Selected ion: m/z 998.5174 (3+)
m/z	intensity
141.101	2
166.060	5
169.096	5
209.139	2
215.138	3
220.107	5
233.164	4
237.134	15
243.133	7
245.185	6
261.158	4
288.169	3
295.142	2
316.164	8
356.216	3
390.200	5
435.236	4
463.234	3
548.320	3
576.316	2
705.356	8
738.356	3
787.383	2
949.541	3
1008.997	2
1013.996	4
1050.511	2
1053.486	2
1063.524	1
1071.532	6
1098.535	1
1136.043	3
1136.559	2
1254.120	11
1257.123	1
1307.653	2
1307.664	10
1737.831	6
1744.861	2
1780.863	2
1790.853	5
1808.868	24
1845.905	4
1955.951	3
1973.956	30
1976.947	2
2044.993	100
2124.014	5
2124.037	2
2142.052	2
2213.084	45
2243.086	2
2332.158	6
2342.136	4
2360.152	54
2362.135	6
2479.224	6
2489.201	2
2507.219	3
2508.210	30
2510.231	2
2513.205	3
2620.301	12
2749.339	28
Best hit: VHPTLGSGTAETRPPENTQAPAFFLELL 0.99
Modifications: none
Chemical formula: C135H209N35O42
Intensity explained: 79%
Protein: Serine/threonine-protein kinase/endoribonuclease IRE2 (ERN2, Q76MJ5)
Position in protein: 376-403
Observed mass: 2992.530 Da
Termini: one end was not made by the enzyme
Order not shown by the fragments: V1-H2, P3-T4, G6-E11, T12-R13, P14-N17
Explained peaks: 141.101 (int(AP-CO)), 169.096 (int(AP)), 209.139 (a2+), 215.138 (int(TL)), 233.164 (int(FL-CO)), 237.134 (b2+), 243.133 (int(LE)), 245.185 (y2+), 261.158 (int(FL)), 295.142 (int(FF)), 316.164 (int(PAF)), 356.216 (y3-H2O+), 390.200 (int(FLE)), 435.236 (b4+), 463.234 (int(PAFF)), 548.320 (b5+), 576.316 (int(PAFFL)), 705.356 (int(PAFFLE)), 949.541 (y8+), 1013.996 (b20-H2O++), 1050.511 (b11+), 1071.532 (b21++), 1098.535 (b22-NH3++), 1254.120 (b24++), 1307.664 (b13+), 1744.861 (b17+), 1845.905 (b18+), 1955.951 (b19-H2O+), 1973.956 (b19+), 2044.993 (b20+), 2124.037 (b21-H2O+), 2142.052 (b21+), 2213.084 (b22+), 2332.158 (a23+), 2342.136 (b23-H2O+), 2360.152 (b23+), 2479.224 (a24+), 2489.201 (b24-H2O+), 2507.219 (b24+), 2620.301 (b25+), 2749.339 (b26+)

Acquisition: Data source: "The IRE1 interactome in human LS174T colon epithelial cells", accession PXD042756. The sample originates from Homo sapiens. Sample details: strain: LS174T; material: colon epithelial cell line. Proteins were subjected to digestion with trypsin. Data acquired on Q Exactive. Note that fragments of known charge are reported as if singly charged.